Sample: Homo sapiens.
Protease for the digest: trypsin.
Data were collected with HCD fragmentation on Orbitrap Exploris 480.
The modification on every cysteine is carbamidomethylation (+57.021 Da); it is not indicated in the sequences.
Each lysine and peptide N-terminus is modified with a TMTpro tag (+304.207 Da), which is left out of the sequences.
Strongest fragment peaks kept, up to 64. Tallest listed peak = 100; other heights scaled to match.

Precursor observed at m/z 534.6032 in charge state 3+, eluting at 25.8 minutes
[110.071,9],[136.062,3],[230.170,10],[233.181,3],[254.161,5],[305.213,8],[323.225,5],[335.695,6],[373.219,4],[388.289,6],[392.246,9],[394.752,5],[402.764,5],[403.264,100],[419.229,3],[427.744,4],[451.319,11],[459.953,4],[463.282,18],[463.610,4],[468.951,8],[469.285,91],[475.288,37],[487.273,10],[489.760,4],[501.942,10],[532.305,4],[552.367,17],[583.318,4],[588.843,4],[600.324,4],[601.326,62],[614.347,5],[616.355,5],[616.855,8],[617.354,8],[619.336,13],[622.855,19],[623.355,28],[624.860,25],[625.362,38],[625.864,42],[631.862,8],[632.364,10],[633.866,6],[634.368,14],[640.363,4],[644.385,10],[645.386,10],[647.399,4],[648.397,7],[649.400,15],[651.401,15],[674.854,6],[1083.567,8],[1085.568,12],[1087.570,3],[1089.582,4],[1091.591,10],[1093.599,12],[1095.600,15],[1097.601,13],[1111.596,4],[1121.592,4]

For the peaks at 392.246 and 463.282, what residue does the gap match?
gap=71.036; residue=alanine (A); residue mass=71.037

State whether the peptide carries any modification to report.
Reportable modification: yes; phosphorylation on S3 and phosphorylation on S4.

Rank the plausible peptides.
SAS(+79.97)S(+79.97)PRTK
Estimated confidence: 98%

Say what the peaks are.
mz,ion
403.264,y4 2+
463.282,b2
552.367,y2
451.319,y1
501.942,parent-H3PO4 3+
392.246,b1
305.213,whole tag
394.752,y4-NH3 2+
532.305,b3-H3PO4

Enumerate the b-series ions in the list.
b1 and b2.

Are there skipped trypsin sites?
n = 1; after R6.

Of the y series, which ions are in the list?
y1, y2 and y4.

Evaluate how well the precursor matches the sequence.
The calculated m/z is 534.6030, so the error is +0.3 ppm.